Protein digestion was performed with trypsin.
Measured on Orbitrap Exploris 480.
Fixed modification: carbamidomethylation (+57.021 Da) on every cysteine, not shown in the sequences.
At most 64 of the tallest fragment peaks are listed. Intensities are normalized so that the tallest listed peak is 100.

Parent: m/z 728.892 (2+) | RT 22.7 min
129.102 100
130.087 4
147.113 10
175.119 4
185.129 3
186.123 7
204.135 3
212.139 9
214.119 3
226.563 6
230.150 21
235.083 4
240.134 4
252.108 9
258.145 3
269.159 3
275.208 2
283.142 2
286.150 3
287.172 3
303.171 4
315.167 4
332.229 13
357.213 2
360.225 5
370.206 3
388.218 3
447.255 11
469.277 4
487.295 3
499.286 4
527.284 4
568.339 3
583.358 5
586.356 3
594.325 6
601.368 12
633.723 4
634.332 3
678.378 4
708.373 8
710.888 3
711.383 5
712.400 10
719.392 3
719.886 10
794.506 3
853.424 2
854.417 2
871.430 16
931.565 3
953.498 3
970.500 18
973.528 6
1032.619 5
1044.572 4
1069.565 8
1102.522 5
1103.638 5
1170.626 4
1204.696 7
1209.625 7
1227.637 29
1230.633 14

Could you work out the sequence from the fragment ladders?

Charge 2+ and m/z 728.892 put the neutral mass of the precursor at 1455.769 Da.

y fragments, read from the C-terminus, starting with one water and one proton (19.018):
y1 147.113: +128.095 = K
y2 275.208: +128.095 = K
y3 332.229: +57.021 = G
y4 447.255: +115.026 = a gap consistent with D
y5 594.325: +147.070 = F
y6 708.373: +114.048 = N
y7 871.430: +163.057 = Y
y8 970.500: +99.070 = V
y9 1069.565: +99.065 = V
y10 1170.626: +101.061 = T
y11 1227.637: +57.011 = G
From the final y ion to the full peptide (MH+): 229.14 = a gap consistent with K + T

b ladder as read from the N-terminus, with a proton (1.007) as the base:
b2 230.150: +229.143 = a gap consistent with K + T
b3 287.172: +57.022 = G
b4 388.218: +101.046 = T
b6 586.356: +198.138 = a gap consistent with V + V

That gives <229.143>GTVVYNF<115.026>GKK; these steps do not settle the rest.

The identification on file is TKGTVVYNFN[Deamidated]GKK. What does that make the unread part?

229.143 = TK (calculated 229.143)
115.026 = N[Deamidated] (calculated 115.027)
Whole peptide: calculated 1455.772 Da, measured 1455.769.

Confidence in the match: high, 99%
Assigned peaks:
m/z 147.11: y1
m/z 275.21: y2
m/z 332.23: y3
m/z 447.26: y4
m/z 594.33: y5
m/z 708.37: y6
m/z 871.43: y7
m/z 970.50: y8
m/z 1069.57: y9
m/z 1170.63: y10
m/z 1227.64: y11
m/z 230.15: b2
m/z 287.17: b3
m/z 388.22: b4
m/z 586.36: b6
m/z 129.10: y1-H2O
m/z 130.09: y1-NH3
m/z 1209.63: y11-H2O
m/z 212.14: b2-H2O
m/z 269.16: b3-H2O
m/z 370.21: b4-H2O
m/z 469.28: b5-H2O
m/z 360.23: a4
m/z 719.89: p-H2O 2+
m/z 186.12: int(KG)
m/z 240.13: int(GTV-H2O)
m/z 258.15: int(GTV)
m/z 357.21: int(GTVV)